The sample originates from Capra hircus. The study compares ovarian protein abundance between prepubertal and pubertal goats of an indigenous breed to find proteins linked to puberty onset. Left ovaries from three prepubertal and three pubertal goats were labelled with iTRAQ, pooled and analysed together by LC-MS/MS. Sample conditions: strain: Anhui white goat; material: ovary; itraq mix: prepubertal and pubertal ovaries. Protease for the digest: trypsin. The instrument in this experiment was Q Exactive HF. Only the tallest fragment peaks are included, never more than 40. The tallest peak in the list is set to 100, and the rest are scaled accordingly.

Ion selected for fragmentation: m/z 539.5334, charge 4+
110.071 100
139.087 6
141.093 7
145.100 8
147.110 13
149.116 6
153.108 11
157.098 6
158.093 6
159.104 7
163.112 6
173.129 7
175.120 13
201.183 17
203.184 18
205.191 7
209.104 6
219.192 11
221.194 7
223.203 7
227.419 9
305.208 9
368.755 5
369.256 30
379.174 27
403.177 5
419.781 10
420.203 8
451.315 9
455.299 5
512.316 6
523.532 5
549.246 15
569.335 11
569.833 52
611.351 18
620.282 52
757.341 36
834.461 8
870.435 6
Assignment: [iTRAQ8plex]-K[iTRAQ8plex]TANDM[Oxidation]IHAENMR
Match probability: 0.99
Modified residues: an iTRAQ 8-plex tag on the N-terminus, an iTRAQ 8-plex tag on K1 and oxidation on M6; Precursor error: -4.2 ppm; Bond coverage: 11 of 12; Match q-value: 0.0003; Species: Capra hircus; Observed mass: 2154.104 Da
Marked peaks: H immonium 110.071; y1-NH3+ 158.093; y1+ 175.120; internal-HA 209.104; b1++ 369.256; y6++ 379.174; y3-NH3+ 403.177; b2++ 419.781; y3+ 420.203; b3++ 455.299; b4++ 512.316; parent-CH4SO++++ 523.532; y4+ 549.246; b5++ 569.833; y5+ 620.282; y6+ 757.341; y7+ 870.435